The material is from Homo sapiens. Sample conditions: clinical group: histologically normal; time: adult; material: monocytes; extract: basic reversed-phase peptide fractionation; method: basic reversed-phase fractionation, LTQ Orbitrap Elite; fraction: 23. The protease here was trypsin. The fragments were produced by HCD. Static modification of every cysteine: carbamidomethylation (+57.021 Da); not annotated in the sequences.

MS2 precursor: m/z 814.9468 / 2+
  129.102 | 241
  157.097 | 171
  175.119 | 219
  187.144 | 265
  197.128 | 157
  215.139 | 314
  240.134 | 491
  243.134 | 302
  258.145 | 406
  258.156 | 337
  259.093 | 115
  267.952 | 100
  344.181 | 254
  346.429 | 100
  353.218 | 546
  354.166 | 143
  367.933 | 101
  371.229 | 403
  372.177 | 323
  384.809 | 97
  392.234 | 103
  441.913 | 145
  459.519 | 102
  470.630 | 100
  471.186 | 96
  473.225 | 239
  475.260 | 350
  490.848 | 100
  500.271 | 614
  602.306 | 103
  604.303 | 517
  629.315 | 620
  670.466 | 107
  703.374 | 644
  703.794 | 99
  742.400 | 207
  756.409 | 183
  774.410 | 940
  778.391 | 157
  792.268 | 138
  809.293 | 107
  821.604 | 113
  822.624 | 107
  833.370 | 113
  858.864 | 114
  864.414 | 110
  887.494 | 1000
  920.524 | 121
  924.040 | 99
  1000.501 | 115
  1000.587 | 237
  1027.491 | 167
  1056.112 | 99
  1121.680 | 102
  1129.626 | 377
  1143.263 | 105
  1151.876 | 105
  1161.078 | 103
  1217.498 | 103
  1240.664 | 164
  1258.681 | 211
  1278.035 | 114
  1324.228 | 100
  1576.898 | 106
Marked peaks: y1 +R = 175.119; y5 = 475.260; y6 +E = 604.303; y7 +V = 703.374; y8 +A = 774.410; y9 +L = 887.494; y10 +L = 1000.587; y11 +E = 1129.626; b1 +[Carbamyl]-L = 157.097; b2 +T = 258.145; b3 +L = 371.229; b4 +E = 500.271; b5 +E = 629.315; b6 +L = 742.400; y2-H2O = 258.156; y12-H2O = 1240.664; b2-H2O = 240.134; b3-H2O = 353.218; a1 = 129.102; internal-TL-CO = 187.144; internal-TL-H2O = 197.128; internal-TL = 215.139; internal-LE = 243.134; internal-EE = 259.093; internal-TLE = 344.181; internal-LEE-H2O = 354.166; internal-LEE = 372.177; internal-TLEE = 473.225
What it could be:
* [Carbamyl]-LTLEELLAVEAGATR | 99%
Modified residues: carbamylation on the N-terminus
Formula: C70H121N19O25
Calculated mass: 1627.8781 Da
Matched intensity: 72%
Cleavages seen: 11 of 14
Protein: U8 snoRNA-decapping enzyme (NUDT16, Q96DE0)
Position in protein: 115-129
Neutral mass: 1627.879 Da
Stretches of unproven order: A11-T14